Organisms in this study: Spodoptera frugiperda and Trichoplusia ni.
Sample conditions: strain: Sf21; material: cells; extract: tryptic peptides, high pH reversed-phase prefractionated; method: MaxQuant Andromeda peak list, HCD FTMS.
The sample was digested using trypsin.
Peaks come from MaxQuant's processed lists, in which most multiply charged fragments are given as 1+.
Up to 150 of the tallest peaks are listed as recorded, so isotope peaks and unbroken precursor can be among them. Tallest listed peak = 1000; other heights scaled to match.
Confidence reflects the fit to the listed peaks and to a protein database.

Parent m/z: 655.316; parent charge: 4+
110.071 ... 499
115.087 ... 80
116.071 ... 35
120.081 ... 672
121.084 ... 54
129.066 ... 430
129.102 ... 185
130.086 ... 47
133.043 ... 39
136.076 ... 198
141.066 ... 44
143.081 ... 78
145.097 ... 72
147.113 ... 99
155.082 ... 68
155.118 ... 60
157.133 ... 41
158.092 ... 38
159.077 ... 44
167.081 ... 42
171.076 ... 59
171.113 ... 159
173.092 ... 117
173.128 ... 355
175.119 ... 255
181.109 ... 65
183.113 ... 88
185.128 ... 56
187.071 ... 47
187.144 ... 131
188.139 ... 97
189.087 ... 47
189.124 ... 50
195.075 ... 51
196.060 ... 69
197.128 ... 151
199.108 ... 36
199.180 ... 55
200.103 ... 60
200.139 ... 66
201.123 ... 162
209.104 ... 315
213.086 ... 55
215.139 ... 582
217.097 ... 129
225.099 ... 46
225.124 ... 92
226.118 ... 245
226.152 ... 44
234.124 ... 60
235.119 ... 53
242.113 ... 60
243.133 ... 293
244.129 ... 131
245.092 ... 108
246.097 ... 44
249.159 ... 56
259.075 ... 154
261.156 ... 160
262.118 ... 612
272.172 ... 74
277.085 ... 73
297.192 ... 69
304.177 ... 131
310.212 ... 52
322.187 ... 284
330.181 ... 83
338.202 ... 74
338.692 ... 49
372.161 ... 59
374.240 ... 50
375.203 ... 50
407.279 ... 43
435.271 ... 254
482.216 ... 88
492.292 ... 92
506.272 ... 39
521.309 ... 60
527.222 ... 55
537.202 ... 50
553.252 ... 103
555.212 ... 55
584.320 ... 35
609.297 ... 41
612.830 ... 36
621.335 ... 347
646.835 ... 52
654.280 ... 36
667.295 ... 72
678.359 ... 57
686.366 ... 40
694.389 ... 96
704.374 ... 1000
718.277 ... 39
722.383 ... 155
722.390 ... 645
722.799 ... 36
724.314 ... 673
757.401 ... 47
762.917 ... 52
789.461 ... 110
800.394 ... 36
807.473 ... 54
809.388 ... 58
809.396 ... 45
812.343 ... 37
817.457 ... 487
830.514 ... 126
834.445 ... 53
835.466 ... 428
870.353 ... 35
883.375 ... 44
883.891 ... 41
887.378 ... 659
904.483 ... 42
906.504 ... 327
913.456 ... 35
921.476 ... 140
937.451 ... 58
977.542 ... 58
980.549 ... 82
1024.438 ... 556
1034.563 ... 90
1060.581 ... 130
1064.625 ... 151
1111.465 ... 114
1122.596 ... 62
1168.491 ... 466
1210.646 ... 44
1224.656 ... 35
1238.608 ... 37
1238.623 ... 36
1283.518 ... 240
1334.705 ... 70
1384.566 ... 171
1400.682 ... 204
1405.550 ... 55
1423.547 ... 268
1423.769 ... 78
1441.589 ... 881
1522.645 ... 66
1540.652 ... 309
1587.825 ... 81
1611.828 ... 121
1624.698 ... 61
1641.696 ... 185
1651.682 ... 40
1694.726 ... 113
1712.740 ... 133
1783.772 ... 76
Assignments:
y1+ +R 175.119
y3+ +C[+57.0215]F 482.216
y4+ +A 553.252
y5+ +N 667.295
y6+ +G 724.314
y7+ +Y 887.378
y8+ +H 1024.438
y9+ +S 1111.465
y10+ +G 1168.491
y11+ +D 1283.518
y12+ +T 1384.566
y13+ +G 1441.589
y14+ +V 1540.652
y15+ +T 1641.696
y16+ +A 1712.740
y17+ +A 1783.772
b2+ +HA 209.104
b3+ +L 322.187
b4+ +I 435.271
b5+ +G 492.292
b6+ +E 621.335
b7+ +T 722.383
b8+ +L 835.466
b9+ +A 906.504
b10+ +A 977.542
y1-NH3+ 158.092
y7-NH3+ 870.353
y14-H2O+ 1522.645
y15-H2O++ 812.343
y16-H2O+ 1694.726
y17-H2O++ 883.375
b3-H2O+ 304.177
b7-H2O+ 704.374
b8-H2O+ 817.457
b11-H2O+ 1060.581
a2+ 181.109
a4+ 407.279
a7+ 694.389
a8+ 807.473
int AA-CO 115.087
int GT-H2O 141.066
int AA 143.081
int AT-CO 145.097
int AT-H2O 155.082
int AL-CO 157.133
int GT 159.077
int IG 171.113
int AT 173.092
int TV-CO 173.128
int TV-H2O 183.113
int AL 185.128
int GE 187.071
int TL-CO 187.144
int TL-H2O 197.128
int TV 201.123
int TL 215.139
int SH 225.099
int AAT-H2O 226.118
int AAT 244.129
Imm-H 110.071
Imm-F 120.081
Imm-C(cam) 133.043
Imm-Y 136.076
Imm-F isotope 121.084
Assignment: HALIGETLAATVGTDGSHYGNAC[+57.0215]FR - confident, 98%
Elemental formula: C112H172N34O37S; Bonds covered: 22 of 24; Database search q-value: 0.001; Precursor neutral mass: 2617.235 Da